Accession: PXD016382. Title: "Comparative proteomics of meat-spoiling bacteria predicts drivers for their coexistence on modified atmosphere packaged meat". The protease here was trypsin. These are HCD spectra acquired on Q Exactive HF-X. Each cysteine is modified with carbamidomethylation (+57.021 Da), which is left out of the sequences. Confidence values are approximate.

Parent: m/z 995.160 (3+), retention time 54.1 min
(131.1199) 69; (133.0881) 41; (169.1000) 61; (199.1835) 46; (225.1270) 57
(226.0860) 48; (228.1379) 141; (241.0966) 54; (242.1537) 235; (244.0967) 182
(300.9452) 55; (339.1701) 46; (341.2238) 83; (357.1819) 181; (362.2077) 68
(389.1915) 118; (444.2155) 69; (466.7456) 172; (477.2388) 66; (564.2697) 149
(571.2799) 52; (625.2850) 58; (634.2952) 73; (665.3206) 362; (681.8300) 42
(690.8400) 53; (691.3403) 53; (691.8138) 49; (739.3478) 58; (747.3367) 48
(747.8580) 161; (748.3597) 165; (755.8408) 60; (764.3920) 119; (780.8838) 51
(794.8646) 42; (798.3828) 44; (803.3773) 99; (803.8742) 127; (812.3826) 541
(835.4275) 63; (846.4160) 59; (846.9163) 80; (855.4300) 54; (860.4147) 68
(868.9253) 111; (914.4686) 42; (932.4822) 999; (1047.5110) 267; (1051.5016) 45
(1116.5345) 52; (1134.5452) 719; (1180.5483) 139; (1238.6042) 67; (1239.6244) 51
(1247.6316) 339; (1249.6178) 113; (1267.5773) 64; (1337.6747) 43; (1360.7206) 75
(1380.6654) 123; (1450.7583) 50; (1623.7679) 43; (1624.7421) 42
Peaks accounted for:
* 362.2077 = y3 +TNK
* 477.2388 = y4 +D
* 564.2697 = y5 +S
* 665.3206 = y6 +T
* 764.3920 = y7 +V
* 835.4275 = y8 +A
* 932.4822 = y9 +P
* 466.7456 = y9++
* 1047.5110 = y10 +D
* 1134.5452 = y11 +S
* 1247.6316 = y12 +L
* 1360.7206 = y13 +L
* 242.1537 = b2 +LQ
* 389.1915 = b3 +M[Oxidation]
* 1051.5016 = b8
* 1180.5483 = b9 +E
* 1267.5773 = b10 +S
* 634.2952 = b10++
* 1380.6654 = b11 +L
* 690.8400 = b11++
* 747.8580 = b12++ +N
* 1623.7679 = b13 +E
* 812.3826 = b13++
* 868.9253 = b14++ +L
* 914.4686 = y9-H2O
* 1116.5345 = y11-H2O
* 225.1270 = b2-NH3
* 625.2850 = b10-H2O++
* 681.8300 = b11-H2O++
* 739.3478 = b12-NH3++
* 803.3773 = b13-H2O++
* 803.8742 = b13-NH3++
* 860.4147 = b14-NH3++
* 169.1000 = int PA
* 226.0860 = int NE-H2O
* 228.1379 = int LN
* 244.0967 = int NE
* 339.1701 = int LNE-H2O
* 357.1819 = int LNE
* 444.2155 = int ESLN
* 571.2799 = int PAVTSD
* 691.3403 = b11++ 13C
* 748.3597 = b12++ 13C
Match: LQM[Oxidation]VEDRYESLNELLSDPAVTSDTNK
Probability: 99%
Competing matches: none
Monoisotopic mass: 2982.4128 Da
Explained intensity: 85%
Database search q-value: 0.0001
Protein: Peptide chain release factor 1 (prfA, A0A1D2KDG6)
Observed mass: 2982.458 Da
Order not fixed by the main ion series: L1-Q2, V4-Y8, T24-K26